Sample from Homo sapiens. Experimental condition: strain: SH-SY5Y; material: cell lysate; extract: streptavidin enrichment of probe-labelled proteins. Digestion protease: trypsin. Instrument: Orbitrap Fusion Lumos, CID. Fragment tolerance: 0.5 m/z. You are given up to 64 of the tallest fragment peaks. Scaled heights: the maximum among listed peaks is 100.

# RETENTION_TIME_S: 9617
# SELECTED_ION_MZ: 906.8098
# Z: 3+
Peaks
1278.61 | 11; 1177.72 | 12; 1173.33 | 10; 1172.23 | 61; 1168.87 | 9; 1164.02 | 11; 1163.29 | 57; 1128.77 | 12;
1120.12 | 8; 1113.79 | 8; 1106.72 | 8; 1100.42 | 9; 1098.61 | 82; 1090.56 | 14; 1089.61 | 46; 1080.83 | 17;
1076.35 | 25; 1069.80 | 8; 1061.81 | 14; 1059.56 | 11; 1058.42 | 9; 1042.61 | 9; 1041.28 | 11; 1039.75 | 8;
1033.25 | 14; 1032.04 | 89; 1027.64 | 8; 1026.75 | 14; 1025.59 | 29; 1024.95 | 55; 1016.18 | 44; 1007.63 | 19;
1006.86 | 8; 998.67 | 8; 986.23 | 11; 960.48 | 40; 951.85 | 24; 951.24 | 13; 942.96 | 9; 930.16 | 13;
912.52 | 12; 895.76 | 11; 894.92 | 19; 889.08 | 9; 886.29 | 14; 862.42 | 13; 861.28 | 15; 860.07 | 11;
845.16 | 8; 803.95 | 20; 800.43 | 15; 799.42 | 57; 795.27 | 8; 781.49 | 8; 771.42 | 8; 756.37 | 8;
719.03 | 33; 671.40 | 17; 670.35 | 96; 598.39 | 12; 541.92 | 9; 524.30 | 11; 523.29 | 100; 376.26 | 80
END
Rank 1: TVYVGNLNSQTTTADQLLEFFK[+229.1629] (confident)
Formula: C120[13C]4H193N28[15N]O39
Calculated mass: 2717.4115 Da
Error: -1.4 ppm
Share of listed intensity explained: 63%
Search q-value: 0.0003
Protein match: Splicing regulatory glutamine/lysine-rich protein 1 (SREK1, Q8WXA9)
Taxon: Homo sapiens
Precursor neutral mass: 2717.408 Da
Ions assigned: 376.26 (y1) | 523.29 (y2) | 670.35 (y3) | 799.42 (y4) | 912.52 (y5) | 1025.59 (y6) | 771.42 (y11^2) | 1128.77 (y18^2) | 861.28 (b8) | 1076.35 (b10) | 1278.61 (b12) | 960.48 (b18^2) | 1024.95 (b19^2) | 1098.61 (b20^2) | 1172.23 (b21^2) | 781.49 (y4-H2O) | 1058.42 (b10-H2O) | 894.92 (b17-H2O^2) | 1016.18 (b19-H2O^2) | 1089.61 (b20-H2O^2) | 1163.29 (b21-H2O^2) | 524.30 (y2+i) | 671.40 (y3+i) | 800.43 (y4+i) | 1026.75 (y6+i)